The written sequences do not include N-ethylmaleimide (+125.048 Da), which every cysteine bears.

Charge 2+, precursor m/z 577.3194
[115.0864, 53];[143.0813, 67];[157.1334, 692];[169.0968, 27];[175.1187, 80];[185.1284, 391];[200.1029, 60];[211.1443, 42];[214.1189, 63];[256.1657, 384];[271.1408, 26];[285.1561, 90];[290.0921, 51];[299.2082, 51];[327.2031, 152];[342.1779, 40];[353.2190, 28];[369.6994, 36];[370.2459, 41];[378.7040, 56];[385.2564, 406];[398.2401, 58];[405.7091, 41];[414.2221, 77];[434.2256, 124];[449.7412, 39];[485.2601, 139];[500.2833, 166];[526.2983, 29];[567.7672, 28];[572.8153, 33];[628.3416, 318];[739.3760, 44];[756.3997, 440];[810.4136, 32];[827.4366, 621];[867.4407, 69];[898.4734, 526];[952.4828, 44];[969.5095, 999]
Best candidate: AIAAAQQDPIR 0.99
Modified residues: none | Precursor mass error: -0.8 ppm | Explained intensity: 93% | Cleavages seen: 8 of 10 | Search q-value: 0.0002 | Observed mass: 1152.624 Da
Annotated peaks: 175.1187 -> y1; 385.2564 -> y3; 500.2833 -> y4; 628.3416 -> y5; 756.3997 -> y6; 378.7040 -> y6++; 827.4366 -> y7; 414.2221 -> y7++; 898.4734 -> y8; 449.7412 -> y8++; 969.5095 -> y9; 485.2601 -> y9++; 185.1284 -> b2; 256.1657 -> b3; 327.2031 -> b4; 398.2401 -> b5; 526.2983 -> b6; 739.3760 -> y6-NH3; 369.6994 -> y6-H2O++; 810.4136 -> y7-NH3; 405.7091 -> y7-NH3++; 952.4828 -> y9-NH3; 157.1334 -> a2; 299.2082 -> a4; 370.2459 -> a5; 115.0864 -> internal AA-CO; 143.0813 -> internal AA; 200.1029 -> internal AQ; 211.1443 -> internal PI; 214.1189 -> internal AAA; 271.1408 -> internal AAQ; 342.1779 -> internal AAAQ

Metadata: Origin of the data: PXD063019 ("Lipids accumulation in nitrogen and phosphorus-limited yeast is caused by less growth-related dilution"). The study's record names Yarrowia lipolytica and Rhodotorula toruloides. Digestion of the proteins employed trypsin. The fragmentation method was HCD.